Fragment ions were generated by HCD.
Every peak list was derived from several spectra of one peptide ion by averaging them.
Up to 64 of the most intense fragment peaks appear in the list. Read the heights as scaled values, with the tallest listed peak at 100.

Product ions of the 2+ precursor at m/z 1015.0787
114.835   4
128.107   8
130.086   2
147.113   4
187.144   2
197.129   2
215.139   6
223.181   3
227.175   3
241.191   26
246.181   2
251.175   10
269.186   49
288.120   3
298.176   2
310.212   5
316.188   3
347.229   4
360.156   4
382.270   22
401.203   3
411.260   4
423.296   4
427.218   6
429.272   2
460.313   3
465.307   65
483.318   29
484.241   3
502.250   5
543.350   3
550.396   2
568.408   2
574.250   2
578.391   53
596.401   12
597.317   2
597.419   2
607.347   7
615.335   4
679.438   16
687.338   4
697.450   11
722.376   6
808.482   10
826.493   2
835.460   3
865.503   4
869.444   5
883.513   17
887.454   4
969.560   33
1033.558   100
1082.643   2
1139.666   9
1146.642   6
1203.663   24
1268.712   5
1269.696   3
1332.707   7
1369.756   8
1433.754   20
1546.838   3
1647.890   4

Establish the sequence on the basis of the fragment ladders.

The precursor appears at m/z 1015.0787 with charge 2+; its neutral mass is 2028.143 Da.

y ions: C-terminus first, starting mass water plus a proton (19.018):
y1 147.113: +128.095 = K
y2 246.181: +99.068 = V
y3 347.229: +101.048 = T
y4 460.313: +113.084 = L/I
y5 607.347: +147.034 = M(+15.99)
y6 722.376: +115.029 = D
y7 835.460: +113.084 = L/I
y9 1033.558: +198.098 = a mass that would fit P + T
y10 1146.642: +113.084 = L/I
y11 1203.663: +57.021 = G
y12 1332.707: +129.044 = E
y13 1433.754: +101.047 = T
y14 1546.838: +113.084 = L/I
y15 1647.890: +101.052 = T
Last y -> MH+ (whole peptide): 381.26 = unidentified residues

b ladder from the N-terminus, baseline proton = 1.007:
b(n) 269.186: +268.179 = unidentified residues
b(n) 382.270: +113.084 = L/I
b(n) 483.318: +101.048 = T
b(n) 596.401: +113.083 = L/I
b(n) 697.450: +101.049 = T
b(n) 826.493: +129.043 = E
b(n) 883.513: +57.020 = G

Result: <gap 268.179>LTLTEGL<gap 198.098>LDM[+15.9949]LTVK, incomplete where a mass is shown. L = Leu or Ile.

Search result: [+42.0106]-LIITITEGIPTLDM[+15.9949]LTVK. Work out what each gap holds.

268.179 Da is [+42.0106]-LI, whose residues add up to 268.179.
198.098 Da is PT, whose residues add up to 198.100.
The peptide's calculated mass is 2028.143 Da.

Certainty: 0.99
Peaks accounted for:
- 128.107: a1
- 130.086: y1-NH3
- 147.113: y1
- 187.144: int. IT-CO
- 197.129: int. IT-H2O
- 215.139: int. IT
- 227.175: int. II
- 241.191: a2
- 246.181: y2
- 251.175: b2-H2O
- 269.186: b2
- 288.120: int. TEG
- 298.176: int. TIT-H2O
- 316.188: int. TIT
- 347.229: y3
- 382.270: b3
- 401.203: int. ITEG
- 427.218: int. PTLD
- 429.272: int. ITIT
- 460.313: y4
- 465.307: b4-H2O
- 483.318: b4
- 543.350: y5-CH4SO
- 568.408: a5
- 574.250: int. PTLDM[+15.9949]
- 578.391: b5-H2O
- 596.401: b5
- 607.347: y5
- 679.438: b6-H2O
- 687.338: int. PTLDM[+15.9949]L
- 697.450: b6
- 722.376: y6
- 808.482: b7-H2O
- 826.493: b7
- 835.460: y7
- 865.503: b8-H2O
- 883.513: b8
- 969.560: y9-CH4SO
- 1033.558: y9
- 1082.643: y10-CH4SO
- 1139.666: y11-CH4SO
- 1146.642: y10
- 1203.663: y11
- 1268.712: y12-CH4SO
- 1269.696: y12-CH4SO 13C
- 1332.707: y12
- 1369.756: y13-CH4SO
- 1433.754: y13
- 1546.838: y14
- 1647.890: y15